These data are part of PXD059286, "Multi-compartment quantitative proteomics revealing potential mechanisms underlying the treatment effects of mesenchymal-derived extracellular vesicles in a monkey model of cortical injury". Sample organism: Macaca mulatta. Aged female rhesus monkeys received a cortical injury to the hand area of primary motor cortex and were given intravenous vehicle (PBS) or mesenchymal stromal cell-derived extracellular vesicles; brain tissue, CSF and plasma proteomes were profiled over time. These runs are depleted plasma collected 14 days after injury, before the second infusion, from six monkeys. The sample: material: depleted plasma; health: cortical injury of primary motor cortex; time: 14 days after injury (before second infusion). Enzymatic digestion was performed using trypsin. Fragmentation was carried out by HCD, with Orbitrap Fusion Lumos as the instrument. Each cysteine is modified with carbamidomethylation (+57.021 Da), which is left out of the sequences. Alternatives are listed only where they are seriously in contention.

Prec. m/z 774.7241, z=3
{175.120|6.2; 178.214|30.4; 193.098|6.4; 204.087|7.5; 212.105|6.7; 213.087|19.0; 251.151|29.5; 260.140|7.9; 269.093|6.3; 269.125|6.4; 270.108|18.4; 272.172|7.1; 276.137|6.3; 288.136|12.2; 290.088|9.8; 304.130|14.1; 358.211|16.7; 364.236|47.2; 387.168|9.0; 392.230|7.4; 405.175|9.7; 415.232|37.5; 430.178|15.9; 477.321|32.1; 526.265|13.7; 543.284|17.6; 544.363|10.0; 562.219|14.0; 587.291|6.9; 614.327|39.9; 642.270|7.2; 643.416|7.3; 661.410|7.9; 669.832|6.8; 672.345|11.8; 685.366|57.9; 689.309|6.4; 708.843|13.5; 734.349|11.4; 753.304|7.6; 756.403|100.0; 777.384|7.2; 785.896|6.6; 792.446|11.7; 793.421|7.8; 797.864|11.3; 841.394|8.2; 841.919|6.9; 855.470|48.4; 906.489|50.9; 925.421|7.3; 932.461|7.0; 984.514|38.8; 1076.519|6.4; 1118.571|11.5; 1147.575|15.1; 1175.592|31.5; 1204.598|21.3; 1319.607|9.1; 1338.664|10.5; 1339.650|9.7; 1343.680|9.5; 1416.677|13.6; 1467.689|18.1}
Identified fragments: y3 358.211, y4 415.232, y5 543.284, y6 614.327, y7 685.366, y8 756.403, y9 855.470, y10 984.514, y11 1147.575, y12 1204.598, y14 1416.677, y14^2 708.843, b2 251.151, b3 364.236, b4 477.321, b6 661.410, b7 792.446, b8 906.489, b10 1118.571, b11 1175.592, b12 1338.664, b12^2 669.832, b13 1467.689, b13^2 734.349, y5-NH3 526.265, internal NP 212.105, internal PD 213.087, internal GPN 269.125, internal PDG 270.108, internal PSMN 430.178, internal PDGYE 562.219
Proposed peptides:
#1 IHILPSMNPDGYEVAAAQGPNK	confident
Calculated monoisotopic mass: 2321.1474 Da
Precursor mass error: +1.3 ppm
Matched intensity: 73%
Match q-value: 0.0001
Neutral mass: 2321.150 Da
Order not shown by the fragments: I1-H2, P5-S6, P9-D10, P20-K22